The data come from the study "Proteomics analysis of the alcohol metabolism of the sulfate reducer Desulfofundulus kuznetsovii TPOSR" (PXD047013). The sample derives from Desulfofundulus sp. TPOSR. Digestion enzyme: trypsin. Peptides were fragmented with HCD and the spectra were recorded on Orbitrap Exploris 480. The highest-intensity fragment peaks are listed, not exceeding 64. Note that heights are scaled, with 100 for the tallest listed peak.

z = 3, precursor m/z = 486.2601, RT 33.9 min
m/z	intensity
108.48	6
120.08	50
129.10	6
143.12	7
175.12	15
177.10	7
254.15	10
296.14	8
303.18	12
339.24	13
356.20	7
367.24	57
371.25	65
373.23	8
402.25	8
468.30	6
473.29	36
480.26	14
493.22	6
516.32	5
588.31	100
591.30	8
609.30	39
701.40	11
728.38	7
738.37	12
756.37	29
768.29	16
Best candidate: GHTLAEFIDAVQR
ID confidence: 0.95
Alternative assignments: -
Modified residues: none
Chemical formula: C64H101N19O20
Monoisotopic mass: 1455.7470 Da
Error: +7.8 ppm
Matched intensity: 61%
Peak labels: y(1) at 175.12, y(2) at 303.18, y(3) at 402.25, y(4) at 473.29, y(5) at 588.31, y(6) at 701.40, b(3) at 296.14, b(5) at 480.26, b(6) at 609.30, b(7) at 756.37, b(6)-H2O at 591.30, b(7)-H2O at 738.37, a(7) at 728.38, imm(F) at 120.08